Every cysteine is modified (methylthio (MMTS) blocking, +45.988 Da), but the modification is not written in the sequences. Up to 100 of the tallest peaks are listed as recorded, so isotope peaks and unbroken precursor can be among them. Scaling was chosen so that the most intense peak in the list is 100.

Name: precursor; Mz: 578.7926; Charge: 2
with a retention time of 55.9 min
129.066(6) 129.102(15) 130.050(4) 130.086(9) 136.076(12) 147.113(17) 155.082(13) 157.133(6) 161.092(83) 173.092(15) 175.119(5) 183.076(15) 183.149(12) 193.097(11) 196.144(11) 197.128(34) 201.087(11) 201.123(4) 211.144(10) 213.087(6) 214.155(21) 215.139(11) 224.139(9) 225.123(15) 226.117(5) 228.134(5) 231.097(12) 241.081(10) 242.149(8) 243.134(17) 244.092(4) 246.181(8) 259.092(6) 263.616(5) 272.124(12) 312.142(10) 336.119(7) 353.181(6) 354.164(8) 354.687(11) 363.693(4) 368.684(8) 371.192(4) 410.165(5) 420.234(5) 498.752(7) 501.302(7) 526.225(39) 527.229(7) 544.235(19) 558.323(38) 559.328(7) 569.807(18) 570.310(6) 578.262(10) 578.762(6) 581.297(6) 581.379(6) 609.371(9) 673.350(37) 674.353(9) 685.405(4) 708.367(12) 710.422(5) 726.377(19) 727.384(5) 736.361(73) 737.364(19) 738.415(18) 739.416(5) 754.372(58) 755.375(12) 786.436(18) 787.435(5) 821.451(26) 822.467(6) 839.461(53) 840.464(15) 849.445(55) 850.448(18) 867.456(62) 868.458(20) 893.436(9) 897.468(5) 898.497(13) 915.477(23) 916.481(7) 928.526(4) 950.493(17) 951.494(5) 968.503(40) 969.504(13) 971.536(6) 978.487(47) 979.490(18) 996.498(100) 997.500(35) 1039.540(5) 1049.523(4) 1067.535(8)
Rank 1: EEERPLIEAA
Probability: 99%
Modifications: none
Molecular formula: C49H81N13O19
Matched intensity: 63%
Measured neutral mass: 1155.571 Da
Order taken from the database: E3-R4, P5-L6
Identified fragments: 161.092 (y2), 173.092 (internal EA-CO), 183.076 (internal EA-H2O), 183.149 (internal PL-CO), 201.087 (internal EA), 211.144 (internal PL), 215.139 (internal IE-CO), 225.123 (internal IE-H2O), 231.097 (a2), 241.081 (b2-H2O), 243.134 (internal IE), 259.092 (b2), 272.124 (y3-H2O), 312.142 (b5-H2O^2+), 368.684 (b6-H2O^2+), 498.752 (b8^2+), 526.225 (b4-H2O), 527.229 (b4-H2O iso1), 544.235 (b4), 726.377 (a6), 727.384 (a6 iso1), 736.361 (b6-H2O), 737.364 (b6-H2O iso1), 754.372 (b6), 755.375 (b6 iso1), 839.461 (a7), 840.464 (a7 iso1), 849.445 (b7-H2O), 850.448 (b7-H2O iso1), 867.456 (b7), 868.458 (b7 iso1), 898.497 (y8), 968.503 (a8), 969.504 (a8 iso1), 978.487 (b8-H2O), 979.490 (b8-H2O iso1), 996.498 (b8), 997.500 (b8 iso1), 1039.540 (a9), 1049.523 (b9-H2O), 1067.535 (b9)

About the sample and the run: Sampled organism(s): Marchantia polymorpha. Proteolysis was carried out with trypsin. For these measurements the instrument was Orbitrap Exploris 480 and fragmentation was done by HCD.